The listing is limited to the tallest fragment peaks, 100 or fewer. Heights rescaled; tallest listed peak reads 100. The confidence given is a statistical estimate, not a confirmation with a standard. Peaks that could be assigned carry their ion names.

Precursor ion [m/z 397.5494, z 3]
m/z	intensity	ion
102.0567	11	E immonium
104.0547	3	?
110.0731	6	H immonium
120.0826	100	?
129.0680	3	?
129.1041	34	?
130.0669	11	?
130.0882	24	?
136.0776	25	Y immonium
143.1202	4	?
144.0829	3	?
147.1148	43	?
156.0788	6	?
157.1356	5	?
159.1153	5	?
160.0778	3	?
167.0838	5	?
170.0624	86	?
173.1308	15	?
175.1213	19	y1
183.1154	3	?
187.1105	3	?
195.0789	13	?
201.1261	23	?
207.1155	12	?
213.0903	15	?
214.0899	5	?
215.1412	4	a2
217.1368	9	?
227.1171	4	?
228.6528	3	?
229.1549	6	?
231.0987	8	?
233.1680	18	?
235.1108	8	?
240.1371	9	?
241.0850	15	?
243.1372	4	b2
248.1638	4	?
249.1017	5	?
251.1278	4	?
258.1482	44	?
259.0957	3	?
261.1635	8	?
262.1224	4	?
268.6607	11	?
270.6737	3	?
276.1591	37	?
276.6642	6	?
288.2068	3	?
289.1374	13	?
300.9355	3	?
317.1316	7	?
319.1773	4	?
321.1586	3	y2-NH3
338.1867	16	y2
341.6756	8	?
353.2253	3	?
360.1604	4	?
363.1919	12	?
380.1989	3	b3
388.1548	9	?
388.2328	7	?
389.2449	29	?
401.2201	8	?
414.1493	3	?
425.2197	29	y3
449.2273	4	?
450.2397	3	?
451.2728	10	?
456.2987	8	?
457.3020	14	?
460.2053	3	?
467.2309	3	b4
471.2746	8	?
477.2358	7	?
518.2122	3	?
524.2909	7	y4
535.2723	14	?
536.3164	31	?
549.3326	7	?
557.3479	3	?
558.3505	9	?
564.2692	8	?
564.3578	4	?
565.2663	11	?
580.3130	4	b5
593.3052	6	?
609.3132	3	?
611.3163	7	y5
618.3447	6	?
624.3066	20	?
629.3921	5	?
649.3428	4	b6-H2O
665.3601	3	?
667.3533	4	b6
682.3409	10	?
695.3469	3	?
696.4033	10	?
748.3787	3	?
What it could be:
  LEHSISVSYR: 90%
Formula: C52H83N15O17
Monoisotopic mass: 1189.6091 Da
Mass error: +14.5 ppm
Explained intensity: 13%
Cleavages seen: 8 of 9
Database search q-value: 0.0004
Residues whose order the peaks leave open: L1-E2

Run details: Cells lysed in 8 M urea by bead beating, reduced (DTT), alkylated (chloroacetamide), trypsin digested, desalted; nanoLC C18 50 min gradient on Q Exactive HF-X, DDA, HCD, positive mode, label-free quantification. Recorded for this sample: material: bacterial cells; medium: meat simulation medium; time: exponential growth phase. The protease used was trypsin. How were the spectra acquired? On Q Exactive HF-X, using HCD.